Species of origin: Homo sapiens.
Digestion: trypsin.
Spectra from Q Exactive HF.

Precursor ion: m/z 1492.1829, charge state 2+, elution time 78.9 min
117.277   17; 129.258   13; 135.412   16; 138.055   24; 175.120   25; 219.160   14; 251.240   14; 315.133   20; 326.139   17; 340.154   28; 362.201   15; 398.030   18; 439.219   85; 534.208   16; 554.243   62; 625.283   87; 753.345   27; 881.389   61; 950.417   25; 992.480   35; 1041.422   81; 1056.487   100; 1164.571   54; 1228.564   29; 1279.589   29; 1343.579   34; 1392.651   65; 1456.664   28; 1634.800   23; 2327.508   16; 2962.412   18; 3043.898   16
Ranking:
1) [Gln->pyro-Glu]-QVEVDAQQC[Carbamidomethyl]MLEILDTAGTEQFTAM[Oxidation]R | 90%
Calculated mass: 2982.3409 Da
Precursor error: +3.5 ppm
Intensity explained: 72%
Bonds covered: 12 of 25
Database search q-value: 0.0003
Precursor neutral mass: 2982.351 Da
Ions assigned: 1056.487 [y9] | 625.283 [b6] | 439.219 [b4] | 1041.422 [b9] | 554.243 [b5] | 881.389 [b8] | 1164.571 [y11-CH4SO] | 992.480 [y9-CH4SO] | 1343.579 [y12] | 1228.564 [y11] | 1279.589 [y12-CH4SO] | 340.154 [b3] | 1456.664 [y13] | 753.345 [b7] | 175.120 [y1] | 1634.800 [y15-CH4SO] | 534.208 [C[Carbamidomethyl]MLE internal]